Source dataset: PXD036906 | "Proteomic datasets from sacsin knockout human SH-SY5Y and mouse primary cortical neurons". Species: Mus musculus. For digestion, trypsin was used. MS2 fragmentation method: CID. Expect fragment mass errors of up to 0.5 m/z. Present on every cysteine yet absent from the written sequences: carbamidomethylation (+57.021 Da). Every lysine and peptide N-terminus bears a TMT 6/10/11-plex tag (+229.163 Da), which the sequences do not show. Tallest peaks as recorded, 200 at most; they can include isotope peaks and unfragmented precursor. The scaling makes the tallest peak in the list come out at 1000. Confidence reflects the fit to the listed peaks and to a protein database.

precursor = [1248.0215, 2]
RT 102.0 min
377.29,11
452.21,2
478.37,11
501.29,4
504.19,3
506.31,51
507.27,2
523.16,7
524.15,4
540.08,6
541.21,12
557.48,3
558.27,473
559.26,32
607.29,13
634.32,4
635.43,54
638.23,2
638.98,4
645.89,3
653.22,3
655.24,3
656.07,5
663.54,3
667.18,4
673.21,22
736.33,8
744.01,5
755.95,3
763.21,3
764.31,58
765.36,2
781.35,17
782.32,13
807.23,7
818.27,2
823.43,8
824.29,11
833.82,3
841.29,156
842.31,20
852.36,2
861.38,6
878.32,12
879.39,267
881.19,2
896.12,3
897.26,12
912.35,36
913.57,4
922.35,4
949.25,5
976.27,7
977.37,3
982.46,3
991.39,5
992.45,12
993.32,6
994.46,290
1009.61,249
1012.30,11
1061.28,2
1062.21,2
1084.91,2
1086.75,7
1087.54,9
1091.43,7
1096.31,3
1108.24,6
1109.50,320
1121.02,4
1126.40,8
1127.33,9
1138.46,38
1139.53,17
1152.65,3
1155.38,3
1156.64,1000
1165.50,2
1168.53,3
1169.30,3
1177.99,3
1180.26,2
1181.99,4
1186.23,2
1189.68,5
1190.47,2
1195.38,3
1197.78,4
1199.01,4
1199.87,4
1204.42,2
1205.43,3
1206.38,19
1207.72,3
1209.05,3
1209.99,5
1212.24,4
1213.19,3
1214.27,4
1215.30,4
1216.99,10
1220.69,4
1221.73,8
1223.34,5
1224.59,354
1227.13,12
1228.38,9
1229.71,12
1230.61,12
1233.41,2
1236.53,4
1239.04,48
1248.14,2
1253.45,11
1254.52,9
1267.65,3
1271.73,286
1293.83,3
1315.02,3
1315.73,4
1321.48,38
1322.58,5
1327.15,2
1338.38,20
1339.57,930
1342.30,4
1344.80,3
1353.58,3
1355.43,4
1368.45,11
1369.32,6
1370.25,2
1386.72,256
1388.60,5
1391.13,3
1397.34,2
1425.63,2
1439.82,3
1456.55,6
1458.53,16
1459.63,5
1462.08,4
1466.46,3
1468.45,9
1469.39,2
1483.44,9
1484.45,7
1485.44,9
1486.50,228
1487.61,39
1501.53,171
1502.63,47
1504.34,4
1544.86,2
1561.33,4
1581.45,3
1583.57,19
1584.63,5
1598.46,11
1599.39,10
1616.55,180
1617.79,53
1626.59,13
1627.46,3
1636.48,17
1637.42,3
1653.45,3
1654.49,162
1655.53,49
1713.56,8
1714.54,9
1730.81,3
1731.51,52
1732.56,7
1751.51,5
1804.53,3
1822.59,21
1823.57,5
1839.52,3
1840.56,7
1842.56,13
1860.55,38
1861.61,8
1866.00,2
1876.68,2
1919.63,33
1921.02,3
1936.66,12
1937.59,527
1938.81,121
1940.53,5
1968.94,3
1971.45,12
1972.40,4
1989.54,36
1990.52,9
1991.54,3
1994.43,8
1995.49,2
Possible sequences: {"FEEEDDDDDFPAPADGYYR": "99%"}
Modified residues: only the fixed ones; Chemical formula: C107[13C]4H148N23[15N]O42; Error: -0.1 ppm; Bonds covered: 13 of 18; From protein: Synaptic vesicle glycoprotein 2A (Sv2a, Q9JIS5); Measured neutral mass: 2494.028 Da
Matched peaks: b2 506.31; b2 iso1 507.27; y4 558.27; y4 iso1 559.26; b3 635.43; y5 673.21; b4 764.31; b4 iso1 765.36; y7 841.29; y7 iso1 842.31; b5 879.39; y8 912.35; b6 994.46; y9 1009.61; b7 1109.50; y10-H2O 1138.46; y10-H2O iso1 1139.53; y10 1156.64; b8 1224.59; parent-H2O²⁺ 1239.04; y11 1271.73; b9-H2O 1321.48; b9-H2O iso1 1322.58; b9 1339.57; y12 1386.72; b10 1486.50; b10 iso1 1487.61; y13 1501.53; y13 iso1 1502.63; y14 1616.55; b12 1654.49; b12 iso1 1655.53; y15 1731.51; y15 iso1 1732.56; b14 1822.59; b14 iso1 1823.57; y16 1860.55; y16 iso1 1861.61; b15-H2O 1919.63; b15 1937.59; y17 1989.54; y17 iso1 1990.52